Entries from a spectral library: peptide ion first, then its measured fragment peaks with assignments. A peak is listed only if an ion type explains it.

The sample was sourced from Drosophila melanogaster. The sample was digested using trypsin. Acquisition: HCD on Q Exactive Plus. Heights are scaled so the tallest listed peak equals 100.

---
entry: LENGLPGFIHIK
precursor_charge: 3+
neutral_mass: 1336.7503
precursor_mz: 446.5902
mz: [102.055, 110.072, 120.081, 127.087, 129.102, 130.086, 144.077, 147.113, 155.082, 172.072, 215.139, 223.156, 243.134, 251.150, 260.197, 283.104, 285.156, 301.114, 302.150, 364.234, 386.204, 397.172, 397.256, 406.245, 414.198, 415.234, 455.241, 499.287, 510.340, 527.283, 552.293, 657.409, 665.377, 714.430, 794.454, 811.482]
y: [13, 11, 32, 4, 11, 10, 5, 14, 10, 35, 62, 5, 30, 13, 12, 14, 31, 13, 5, 4, 4, 4, 17, 75, 18, 4, 5, 7, 12, 4, 19, 10, 15, 29, 5, 100]
label: ["imm(E)", "imm(H)", "imm(F)", "internal-PG-CO", "y1-H2O", "y1-NH3", "internal-NG-CO", "y1", "internal-PG", "internal-NG", "a2", "internal-IH-CO", "b2", "internal-IH", "y2", "internal-ENG-H2O", "internal-NGL", "internal-ENG", "internal-PGF", "internal-IHI", "a4", "b4-NH3", "y3", "y7^2", "b4", "internal-LPGF", "internal-GFIH", "a5", "y4", "b5", "internal-PGFIH", "y5", "internal-PGFIHI", "y6", "y7-NH3", "y7"]
Posterior probability: 0.99